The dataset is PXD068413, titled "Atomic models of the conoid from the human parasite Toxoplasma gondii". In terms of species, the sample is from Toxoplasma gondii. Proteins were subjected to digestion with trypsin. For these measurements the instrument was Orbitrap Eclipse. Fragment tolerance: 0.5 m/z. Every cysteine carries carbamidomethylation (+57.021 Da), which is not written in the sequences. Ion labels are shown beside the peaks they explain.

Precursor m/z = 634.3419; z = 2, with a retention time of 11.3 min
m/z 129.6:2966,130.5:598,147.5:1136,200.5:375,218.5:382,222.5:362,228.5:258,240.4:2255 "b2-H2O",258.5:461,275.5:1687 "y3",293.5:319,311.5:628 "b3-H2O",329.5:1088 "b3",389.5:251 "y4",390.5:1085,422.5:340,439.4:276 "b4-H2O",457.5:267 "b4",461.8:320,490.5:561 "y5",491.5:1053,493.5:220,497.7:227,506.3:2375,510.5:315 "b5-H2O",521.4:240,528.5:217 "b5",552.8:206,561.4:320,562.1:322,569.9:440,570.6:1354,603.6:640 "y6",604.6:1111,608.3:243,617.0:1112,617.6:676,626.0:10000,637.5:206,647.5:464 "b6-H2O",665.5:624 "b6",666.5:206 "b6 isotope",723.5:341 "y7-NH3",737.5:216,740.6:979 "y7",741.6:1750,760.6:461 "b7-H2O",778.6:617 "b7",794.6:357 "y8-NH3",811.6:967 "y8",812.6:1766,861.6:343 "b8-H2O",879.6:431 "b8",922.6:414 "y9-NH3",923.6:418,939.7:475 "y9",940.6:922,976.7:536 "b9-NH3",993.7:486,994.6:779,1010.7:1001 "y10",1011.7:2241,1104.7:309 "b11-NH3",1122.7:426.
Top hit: EKAQAHLTNGAK
ID confidence: 99%
Elemental formula: C53H90N18O18
Theoretical neutral mass: 1266.6680 Da
Mass error: +0.9 ppm
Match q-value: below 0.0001
Protein match: Glyceraldehyde-3-phosphate dehydrogenase (GAPDH1, A0A125YJ40)
Protein's organism: Toxoplasma gondii
Residues whose order the peaks leave open: E1-K2, G10-K12